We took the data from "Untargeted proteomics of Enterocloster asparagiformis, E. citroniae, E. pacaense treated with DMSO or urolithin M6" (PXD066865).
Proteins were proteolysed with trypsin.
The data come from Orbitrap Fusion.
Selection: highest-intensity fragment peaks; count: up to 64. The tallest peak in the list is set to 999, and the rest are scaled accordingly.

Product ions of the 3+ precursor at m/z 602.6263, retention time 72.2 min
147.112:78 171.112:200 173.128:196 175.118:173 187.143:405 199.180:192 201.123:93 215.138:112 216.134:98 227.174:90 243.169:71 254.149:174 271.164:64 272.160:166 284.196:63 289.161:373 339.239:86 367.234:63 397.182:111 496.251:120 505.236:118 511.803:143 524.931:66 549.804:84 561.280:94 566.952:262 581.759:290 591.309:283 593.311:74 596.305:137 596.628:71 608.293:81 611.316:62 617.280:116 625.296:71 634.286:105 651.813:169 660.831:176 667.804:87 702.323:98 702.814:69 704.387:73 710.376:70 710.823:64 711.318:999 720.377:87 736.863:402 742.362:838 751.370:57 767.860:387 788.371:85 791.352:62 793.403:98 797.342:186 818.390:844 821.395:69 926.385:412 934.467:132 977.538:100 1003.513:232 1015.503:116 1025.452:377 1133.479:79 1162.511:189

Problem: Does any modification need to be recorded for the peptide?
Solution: Yes, it carries deamidation on N14.

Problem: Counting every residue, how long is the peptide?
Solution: Its length is 16 residues.

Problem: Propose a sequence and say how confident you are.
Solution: {"GITISTAHVEYETN(deam)NR": "strong, 95%"}

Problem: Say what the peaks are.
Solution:
175.12  y1 +R
289.16  y2 +N
505.24  y4 +TN(deam)
634.29  y5 +E
797.34  y6 +Y
926.39  y7 +E
1025.45  y8 +V
1162.51  y9 +H
581.76  y9²⁺
617.28  y10²⁺ +A
667.80  y11²⁺ +T
711.32  y12²⁺ +S
767.86  y13²⁺ +I
818.39  y14²⁺ +T
171.11  b2 +GI
272.16  b3 +T
254.15  b3-H2O
367.23  b4-H2O
596.63  precursor-H2O³⁺
173.13  internal-IS-CO
187.14  internal-IT-CO
201.12  internal-IS
215.14  internal-IT
397.18  internal-STAH

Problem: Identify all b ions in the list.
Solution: b2 and b3.